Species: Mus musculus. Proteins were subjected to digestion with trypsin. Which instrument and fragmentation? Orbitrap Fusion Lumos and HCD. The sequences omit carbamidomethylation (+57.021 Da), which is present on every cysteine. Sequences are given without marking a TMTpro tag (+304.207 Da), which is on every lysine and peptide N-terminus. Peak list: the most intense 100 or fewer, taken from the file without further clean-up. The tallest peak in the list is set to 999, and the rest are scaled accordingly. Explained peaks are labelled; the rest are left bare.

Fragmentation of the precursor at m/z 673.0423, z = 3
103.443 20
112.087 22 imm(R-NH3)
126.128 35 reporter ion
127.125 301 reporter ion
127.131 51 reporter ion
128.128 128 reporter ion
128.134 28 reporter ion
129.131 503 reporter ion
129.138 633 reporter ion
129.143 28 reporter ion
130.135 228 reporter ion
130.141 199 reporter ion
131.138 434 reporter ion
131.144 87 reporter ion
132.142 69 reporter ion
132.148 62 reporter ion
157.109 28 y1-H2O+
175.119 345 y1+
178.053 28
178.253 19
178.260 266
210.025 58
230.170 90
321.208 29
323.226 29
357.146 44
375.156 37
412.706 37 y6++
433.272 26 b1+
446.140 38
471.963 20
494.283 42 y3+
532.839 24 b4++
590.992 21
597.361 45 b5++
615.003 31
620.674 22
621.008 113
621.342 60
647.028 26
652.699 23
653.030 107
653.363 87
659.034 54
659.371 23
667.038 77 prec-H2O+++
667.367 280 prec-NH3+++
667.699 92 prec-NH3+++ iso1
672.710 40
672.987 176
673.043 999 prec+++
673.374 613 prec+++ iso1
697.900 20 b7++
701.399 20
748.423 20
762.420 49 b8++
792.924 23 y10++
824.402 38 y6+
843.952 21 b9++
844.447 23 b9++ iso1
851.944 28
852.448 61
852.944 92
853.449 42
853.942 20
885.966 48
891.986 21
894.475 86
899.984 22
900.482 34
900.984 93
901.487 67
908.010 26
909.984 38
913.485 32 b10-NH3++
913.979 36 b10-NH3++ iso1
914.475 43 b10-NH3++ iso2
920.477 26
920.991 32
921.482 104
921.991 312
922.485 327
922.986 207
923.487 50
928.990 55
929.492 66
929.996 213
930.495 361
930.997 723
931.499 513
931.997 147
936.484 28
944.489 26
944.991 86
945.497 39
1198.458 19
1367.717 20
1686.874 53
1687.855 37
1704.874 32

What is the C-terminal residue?
That is arginine (R).

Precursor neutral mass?
2016.105 Da = 3 × (m/z − 1.00728).

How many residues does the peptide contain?
11 residues in total.

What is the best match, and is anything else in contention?
- QAKQESNEYRR, very strong

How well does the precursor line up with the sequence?
The theoretical m/z is 673.0405, which gives an error of +2.6 ppm.